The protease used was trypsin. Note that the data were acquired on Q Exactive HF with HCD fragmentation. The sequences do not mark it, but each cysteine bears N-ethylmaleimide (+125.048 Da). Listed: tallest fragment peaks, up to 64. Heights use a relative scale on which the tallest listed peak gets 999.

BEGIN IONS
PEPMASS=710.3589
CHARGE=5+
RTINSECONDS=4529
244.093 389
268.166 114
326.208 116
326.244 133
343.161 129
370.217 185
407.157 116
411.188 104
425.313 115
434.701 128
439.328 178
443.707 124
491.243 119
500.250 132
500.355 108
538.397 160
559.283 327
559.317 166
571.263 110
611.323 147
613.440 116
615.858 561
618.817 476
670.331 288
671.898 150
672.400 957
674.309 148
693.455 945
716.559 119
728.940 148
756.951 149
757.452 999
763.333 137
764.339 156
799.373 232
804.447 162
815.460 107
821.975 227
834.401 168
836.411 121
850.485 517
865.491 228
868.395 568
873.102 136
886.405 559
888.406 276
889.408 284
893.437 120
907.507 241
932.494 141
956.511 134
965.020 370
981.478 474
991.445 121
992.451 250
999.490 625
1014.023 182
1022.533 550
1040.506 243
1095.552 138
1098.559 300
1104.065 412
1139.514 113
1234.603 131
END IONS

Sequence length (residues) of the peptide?
The peptide has 31 residues.

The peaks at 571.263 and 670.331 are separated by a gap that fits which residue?
The spacing of 99.068 matches valine (V), whose residue mass is 99.068.

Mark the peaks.
NE internal (244.09), NVE internal (343.16), y3 (370.22), NEY internal (407.16), b8-H2O 2+ (434.70), b8 2+ (443.71), b9-H2O 2+ (491.24), b9 2+ (500.25), y9 2+ (559.32), b5 (571.26), y10 2+ (615.86), b6 (670.33), y11 2+ (672.40), y12 2+ (728.94), y13 2+ (757.45), b7 (799.37), y7 (804.45), y14 2+ (821.98), y15 2+ (850.49), b8-H2O (868.40), b8 (886.41), y16 2+ (907.51), y17-NH3 2+ (956.51), y17 2+ (965.02), b9-H2O (981.48), b9 (999.49), y18-NH3 2+ (1014.02), y18 2+ (1022.53), y19-NH3 2+ (1095.55), b10 (1098.56), y19 2+ (1104.07)

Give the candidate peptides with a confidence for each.
FAHTNVESLVNEYDDNGEGIILFR[Label:13C(6)15N(4)]PSHLTNK[Label:13C(6)15N(2)]
Probability correct: 0.99

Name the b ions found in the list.
b5, b6, b7, b8, b9 and b10.

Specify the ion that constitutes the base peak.
That peak, m/z 757.452, is y13 2+: the last 13 residues (GIILFRPSHLTNK), charge 2+.

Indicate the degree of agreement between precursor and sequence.
The m/z calculates to 710.3572, so the error is +2.3 ppm.